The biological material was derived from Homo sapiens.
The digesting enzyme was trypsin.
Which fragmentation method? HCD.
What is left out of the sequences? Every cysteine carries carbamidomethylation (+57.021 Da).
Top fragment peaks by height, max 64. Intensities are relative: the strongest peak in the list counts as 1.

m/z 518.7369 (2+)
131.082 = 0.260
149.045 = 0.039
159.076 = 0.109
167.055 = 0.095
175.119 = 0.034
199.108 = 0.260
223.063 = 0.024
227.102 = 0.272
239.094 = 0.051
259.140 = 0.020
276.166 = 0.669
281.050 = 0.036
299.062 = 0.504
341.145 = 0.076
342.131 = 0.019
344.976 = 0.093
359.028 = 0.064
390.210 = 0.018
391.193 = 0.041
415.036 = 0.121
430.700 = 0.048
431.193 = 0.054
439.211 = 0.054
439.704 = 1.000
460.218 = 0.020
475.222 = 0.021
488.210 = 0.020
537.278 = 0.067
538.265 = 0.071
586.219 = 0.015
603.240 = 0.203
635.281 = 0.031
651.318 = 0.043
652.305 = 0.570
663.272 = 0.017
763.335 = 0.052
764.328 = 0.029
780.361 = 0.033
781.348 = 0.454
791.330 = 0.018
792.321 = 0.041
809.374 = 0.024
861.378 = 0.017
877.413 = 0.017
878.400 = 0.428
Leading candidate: SAPENFN[+0.9840]TR
Match probability: 95%
Next best: nothing close
Formula: C43H65N13O17
Cleavages seen: 8 of 8
Taxon: Homo sapiens
Order not fixed by the main ion series: none
Annotation:
131.082 = 0.260 a2
149.045 = 0.039 none
159.076 = 0.109 b2
167.055 = 0.095 none
175.119 = 0.034 y1
199.108 = 0.260 internal-PE-CO
223.063 = 0.024 none
227.102 = 0.272 internal-PE
239.094 = 0.051 none
259.140 = 0.020 y2-NH3
276.166 = 0.669 y2
281.050 = 0.036 none
299.062 = 0.504 none
341.145 = 0.076 internal-PEN
342.131 = 0.019 none
344.976 = 0.093 none
359.028 = 0.064 none
390.210 = 0.018 none
391.193 = 0.041 y3
415.036 = 0.121 none
430.700 = 0.048 y7-H2O^2
431.193 = 0.054 y7-NH3^2
439.211 = 0.054 none
439.704 = 1.000 y7^2
460.218 = 0.020 none
475.222 = 0.021 y8^2
488.210 = 0.020 internal-PENF
537.278 = 0.067 none
538.265 = 0.071 y4
586.219 = 0.015 none
603.240 = 0.203 internal-PENFN[+0.9840]
635.281 = 0.031 y5-NH3
651.318 = 0.043 none
652.305 = 0.570 y5
663.272 = 0.017 none
763.335 = 0.052 y6-H2O
764.328 = 0.029 y6-NH3
780.361 = 0.033 none
781.348 = 0.454 y6
791.330 = 0.018 none
792.321 = 0.041 none
809.374 = 0.024 none
861.378 = 0.017 y7-NH3
877.413 = 0.017 none
878.400 = 0.428 y7